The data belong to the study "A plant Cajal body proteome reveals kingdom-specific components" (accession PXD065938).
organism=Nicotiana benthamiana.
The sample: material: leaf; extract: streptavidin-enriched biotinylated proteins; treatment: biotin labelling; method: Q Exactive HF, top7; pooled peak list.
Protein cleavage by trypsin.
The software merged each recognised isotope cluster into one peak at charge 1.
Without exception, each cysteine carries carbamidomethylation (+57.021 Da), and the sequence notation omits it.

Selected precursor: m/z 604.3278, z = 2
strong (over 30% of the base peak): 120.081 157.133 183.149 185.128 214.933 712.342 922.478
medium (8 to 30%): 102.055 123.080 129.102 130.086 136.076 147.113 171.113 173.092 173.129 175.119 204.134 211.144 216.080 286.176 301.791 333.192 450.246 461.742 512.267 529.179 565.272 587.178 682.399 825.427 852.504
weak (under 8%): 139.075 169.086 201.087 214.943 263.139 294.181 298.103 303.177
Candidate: ALTPLFDFQR [99%]
Mass error: +1.1 ppm
Explained intensity: 59%
Bond coverage: 8 of 9
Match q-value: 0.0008
Observed mass: 1206.641 Da
Peak labels:
* 922.48 = y7
* 712.34 = y5
* 185.13 = b2
* 120.08 = Imm-F
* 183.15 = internal PL-CO
* 157.13 = a2
* 825.43 = y6
* 450.25 = y3
* 175.12 = y1
* 211.14 = internal PL
* 461.74 = y7++
* 565.27 = y4
* 512.27 = y8++
* 286.18 = b3
* 303.18 = y2